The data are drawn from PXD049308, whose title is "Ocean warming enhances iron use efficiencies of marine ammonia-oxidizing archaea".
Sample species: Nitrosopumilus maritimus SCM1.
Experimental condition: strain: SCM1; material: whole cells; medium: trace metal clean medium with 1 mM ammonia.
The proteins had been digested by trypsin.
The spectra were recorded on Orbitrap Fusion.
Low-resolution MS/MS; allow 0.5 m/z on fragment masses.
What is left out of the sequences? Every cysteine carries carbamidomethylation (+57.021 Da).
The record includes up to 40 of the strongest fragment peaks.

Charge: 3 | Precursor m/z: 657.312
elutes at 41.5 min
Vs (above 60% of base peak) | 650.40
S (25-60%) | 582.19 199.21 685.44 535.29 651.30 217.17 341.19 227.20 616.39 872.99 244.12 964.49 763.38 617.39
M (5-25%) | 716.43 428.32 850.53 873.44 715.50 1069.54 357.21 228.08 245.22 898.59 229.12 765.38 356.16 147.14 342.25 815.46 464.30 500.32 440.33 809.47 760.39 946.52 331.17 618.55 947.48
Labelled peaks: y4 464.30, y5 +A 535.29, y6 +D 650.40, y7 +I 763.38, y8 +S 850.53, y9 +N 964.49, b17++ 898.59, y9-H2O 946.52, b2-H2O 227.20, b7-H2O 760.39, a2 217.17, y6 isotope 651.30
Call: MLGFDDVVENSIDATSTR
Reliability: probable, 90%
Calculated monoisotopic mass: 1968.9099 Da
Cleavages seen: 7 of 17
From protein: Argininosuccinate lyase (argH, A9A331)
Protein positions: 209-226